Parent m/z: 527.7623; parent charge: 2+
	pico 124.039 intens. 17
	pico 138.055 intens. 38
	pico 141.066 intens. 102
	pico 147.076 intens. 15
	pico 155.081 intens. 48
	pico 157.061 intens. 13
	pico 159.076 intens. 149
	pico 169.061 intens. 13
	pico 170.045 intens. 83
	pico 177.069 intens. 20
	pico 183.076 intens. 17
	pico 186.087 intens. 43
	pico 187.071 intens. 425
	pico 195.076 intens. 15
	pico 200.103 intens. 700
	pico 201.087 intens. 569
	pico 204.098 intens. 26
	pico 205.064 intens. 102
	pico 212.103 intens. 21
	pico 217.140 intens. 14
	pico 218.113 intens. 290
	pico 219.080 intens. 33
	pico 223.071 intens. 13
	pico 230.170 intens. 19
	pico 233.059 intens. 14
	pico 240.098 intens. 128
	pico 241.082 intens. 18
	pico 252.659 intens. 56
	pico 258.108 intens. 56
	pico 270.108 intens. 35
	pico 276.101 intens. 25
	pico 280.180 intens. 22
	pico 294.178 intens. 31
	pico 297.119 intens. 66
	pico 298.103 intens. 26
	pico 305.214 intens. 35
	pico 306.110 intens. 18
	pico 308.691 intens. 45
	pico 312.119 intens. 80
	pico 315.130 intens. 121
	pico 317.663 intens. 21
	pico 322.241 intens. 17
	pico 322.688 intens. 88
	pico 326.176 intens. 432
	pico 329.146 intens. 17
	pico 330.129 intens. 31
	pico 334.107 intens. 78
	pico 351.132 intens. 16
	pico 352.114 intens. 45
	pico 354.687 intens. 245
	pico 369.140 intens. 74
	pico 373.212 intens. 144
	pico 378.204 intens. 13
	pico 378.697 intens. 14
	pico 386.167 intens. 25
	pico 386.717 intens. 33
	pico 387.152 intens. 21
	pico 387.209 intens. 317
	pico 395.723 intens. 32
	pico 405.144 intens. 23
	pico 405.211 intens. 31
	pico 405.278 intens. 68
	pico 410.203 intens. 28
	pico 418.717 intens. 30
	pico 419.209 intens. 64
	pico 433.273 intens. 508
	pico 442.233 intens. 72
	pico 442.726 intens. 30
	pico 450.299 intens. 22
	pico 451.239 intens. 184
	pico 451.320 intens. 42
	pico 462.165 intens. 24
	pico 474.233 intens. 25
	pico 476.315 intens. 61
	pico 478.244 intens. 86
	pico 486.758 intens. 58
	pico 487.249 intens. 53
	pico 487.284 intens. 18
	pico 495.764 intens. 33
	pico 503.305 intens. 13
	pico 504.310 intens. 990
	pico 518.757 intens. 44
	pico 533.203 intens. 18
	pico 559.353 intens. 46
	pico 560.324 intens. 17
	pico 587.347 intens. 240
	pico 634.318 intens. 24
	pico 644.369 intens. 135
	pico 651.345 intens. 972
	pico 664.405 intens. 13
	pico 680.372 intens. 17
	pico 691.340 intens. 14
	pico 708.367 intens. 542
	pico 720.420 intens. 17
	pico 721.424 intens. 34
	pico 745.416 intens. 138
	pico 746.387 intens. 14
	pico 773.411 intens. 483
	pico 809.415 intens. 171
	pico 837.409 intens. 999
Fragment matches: 218.113 is y2 +QA, 433.273 is b1 +[TMTpro]-Q, 504.310 is b2 +A, 651.345 is b3 +M[Oxidation], 708.367 is b4 +G, 837.409 is b5 +E, 200.103 is y2-H2O, 201.087 is y2-NH3, 329.146 is y3-H2O, 330.129 is y3-NH3, 386.167 is y4-H2O, 387.152 is y4-NH3, 533.203 is y5-H2O, 487.284 is b2-NH3, 587.347 is b3-CH4SO, 634.318 is b3-NH3, 644.369 is b4-CH4SO, 691.340 is b4-NH3, 773.411 is b5-CH4SO, 405.278 is a1, 476.315 is a2, 680.372 is a4, 809.415 is a5, 495.764 is precursor-CH4SO 2+, 518.757 is precursor-H2O 2+, 159.076 is int(GE-CO), 169.061 is int(GE-H2O), 177.069 is int(M[Oxidation]G-CO), 187.071 is int(GE), 205.064 is int(M[Oxidation]G), 219.080 is int(AM[Oxidation]), 240.098 is int(EQ-H2O), 258.108 is int(EQ), 276.101 is int(AM[Oxidation]G), 297.119 is int(GEQ-H2O), 315.130 is int(GEQ), 334.107 is int(M[Oxidation]GE), 405.144 is int(AM[Oxidation]GE), 462.165 is int(M[Oxidation]GEQ), 305.214 is whole tag
Potential peptides:
  [TMTpro]-QAM[Oxidation]GEQA [0.98]
Modified residues: a TMTpro tag on the N-terminus and oxidation on M3 | Elemental formula: C36[13C]7H72N10[15N]2O16S | Mass error: +1.4 ppm | Explained intensity: 71% | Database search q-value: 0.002 | Protein match: Propionyl-CoA carboxylase alpha chain, mitochondrial (Pcca, Q91ZA3) | Protein positions: 310-316 | Species: Mus musculus | Residues whose order the peaks leave open: Q6-A7

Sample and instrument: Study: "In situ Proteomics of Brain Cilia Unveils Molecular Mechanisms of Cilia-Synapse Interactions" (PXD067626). The sample was taken from Mus musculus. Experimental condition: extract: streptavidin-enriched biotinylated proteins; fraction: fraction 1. The digest was prepared with trypsin. Peptide fragmentation: HCD.